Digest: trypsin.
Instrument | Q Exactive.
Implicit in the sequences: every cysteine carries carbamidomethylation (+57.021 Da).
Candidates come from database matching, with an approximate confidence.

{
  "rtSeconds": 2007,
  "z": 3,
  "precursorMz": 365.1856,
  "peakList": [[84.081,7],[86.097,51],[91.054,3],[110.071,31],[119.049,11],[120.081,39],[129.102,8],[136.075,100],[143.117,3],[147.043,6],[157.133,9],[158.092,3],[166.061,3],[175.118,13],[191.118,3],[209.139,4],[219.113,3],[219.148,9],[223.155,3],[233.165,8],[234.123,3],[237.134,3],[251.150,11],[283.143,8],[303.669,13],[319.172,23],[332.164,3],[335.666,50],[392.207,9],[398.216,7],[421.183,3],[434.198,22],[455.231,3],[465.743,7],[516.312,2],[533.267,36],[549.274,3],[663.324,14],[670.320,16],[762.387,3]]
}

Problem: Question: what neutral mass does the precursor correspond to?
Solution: 1092.535 Da, which is the difference m/z − 1.00728 multiplied by 3.

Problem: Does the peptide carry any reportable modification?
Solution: None to report.

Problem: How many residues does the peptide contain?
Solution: Peptide length = 9 residues.

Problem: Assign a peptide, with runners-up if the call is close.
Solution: YFLHVDGSR 99%

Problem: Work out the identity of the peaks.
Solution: y1 175.12, y3 319.17, y4 434.20, y5 533.27, y6 670.32, y6(2+) 335.67, y7(2+) 392.21, y8(2+) 465.74, y1-17 158.09, a2 283.14, int(HV-28) 209.14, int(LH-28) 223.16, int(HV) 237.13, int(LH) 251.15, int(FLH) 398.22, immonium L/I 86.10, immonium H 110.07, immonium F 120.08, immonium Y 136.08

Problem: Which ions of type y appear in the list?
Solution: y1, y3, y4, y5, y6, y7 and y8.

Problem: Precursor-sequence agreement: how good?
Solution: The computed m/z is 365.1857; the error is therefore -0.2 ppm.

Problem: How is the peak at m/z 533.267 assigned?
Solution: What appears at m/z 533.267 is y5, namely the last 5 residues (VDGSR), charge 1+.